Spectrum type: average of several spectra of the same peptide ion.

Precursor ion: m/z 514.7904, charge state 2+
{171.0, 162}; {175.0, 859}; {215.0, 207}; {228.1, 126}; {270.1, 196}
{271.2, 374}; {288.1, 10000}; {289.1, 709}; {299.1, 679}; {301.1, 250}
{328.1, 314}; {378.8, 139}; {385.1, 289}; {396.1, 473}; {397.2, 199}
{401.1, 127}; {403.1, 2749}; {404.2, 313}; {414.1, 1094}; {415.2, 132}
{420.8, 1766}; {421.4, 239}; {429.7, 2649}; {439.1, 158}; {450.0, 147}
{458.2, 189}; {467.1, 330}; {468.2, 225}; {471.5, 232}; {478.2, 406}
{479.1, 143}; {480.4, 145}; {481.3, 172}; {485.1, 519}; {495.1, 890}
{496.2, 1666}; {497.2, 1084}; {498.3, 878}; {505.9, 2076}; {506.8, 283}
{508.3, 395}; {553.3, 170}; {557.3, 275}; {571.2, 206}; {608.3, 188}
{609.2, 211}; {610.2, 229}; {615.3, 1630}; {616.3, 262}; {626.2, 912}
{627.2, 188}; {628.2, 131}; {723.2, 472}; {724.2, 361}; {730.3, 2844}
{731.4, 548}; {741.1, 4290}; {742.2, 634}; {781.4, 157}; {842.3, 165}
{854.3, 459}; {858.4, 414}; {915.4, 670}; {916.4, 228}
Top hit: LGQDVIDIR - 99%
Mods: none | Chemical formula: C44H77N13O15 | Bond coverage: 7 of 8 | Taxon: Escherichia coli | Stretches of unproven order: V5-I6
Fragment ions: [(175.0, "y1"), (288.1, "y2"), (299.1, "b3"), (385.1, "y3-H2O"), (396.1, "b4-H2O"), (403.1, "y3"), (404.2, "y3 iso1"), (414.1, "b4"), (415.2, "b4 iso1"), (420.8, "y7-H2O^2+"), (429.7, "y7^2+"), (495.1, "b5-H2O"), (496.2, "b5-NH3"), (505.9, "p-H2O^2+"), (609.2, "b6-NH3"), (615.3, "y5"), (616.3, "y5 iso1"), (626.2, "b6"), (627.2, "b6 iso1"), (723.2, "b7-H2O"), (730.3, "y6"), (731.4, "y6 iso1"), (741.1, "b7"), (742.2, "b7 iso1"), (854.3, "b8"), (858.4, "y7"), (915.4, "y8"), (916.4, "y8 iso1")]

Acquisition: The analysed material came from Escherichia coli. Peptide fragmentation: CID. The fragment scans are low resolution (about ±0.5 m/z).